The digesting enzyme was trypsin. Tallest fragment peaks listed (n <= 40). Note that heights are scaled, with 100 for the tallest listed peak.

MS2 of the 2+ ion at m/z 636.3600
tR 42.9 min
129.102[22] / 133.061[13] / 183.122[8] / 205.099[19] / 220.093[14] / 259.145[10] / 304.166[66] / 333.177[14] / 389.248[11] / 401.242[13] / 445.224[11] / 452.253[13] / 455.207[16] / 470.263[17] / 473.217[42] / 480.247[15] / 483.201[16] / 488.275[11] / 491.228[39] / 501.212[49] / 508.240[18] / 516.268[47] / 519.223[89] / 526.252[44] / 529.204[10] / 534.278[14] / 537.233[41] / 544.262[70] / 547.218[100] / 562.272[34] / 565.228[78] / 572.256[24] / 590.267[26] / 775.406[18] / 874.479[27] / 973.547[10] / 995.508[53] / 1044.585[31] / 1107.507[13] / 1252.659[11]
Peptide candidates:
* QVAVVNFEPLR, probability 90%
Modified residues: none
Formula: C58H94N16O16
Calculated monoisotopic mass: 1270.7034 Da
Matched intensity: 7%
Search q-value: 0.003
Precursor neutral mass: 1270.705 Da
Order not shown by the fragments: Q1-V2, N6-R11
Peak annotations: 775.406 -> y6; 874.479 -> y7; 973.547 -> y8; 1044.585 -> y9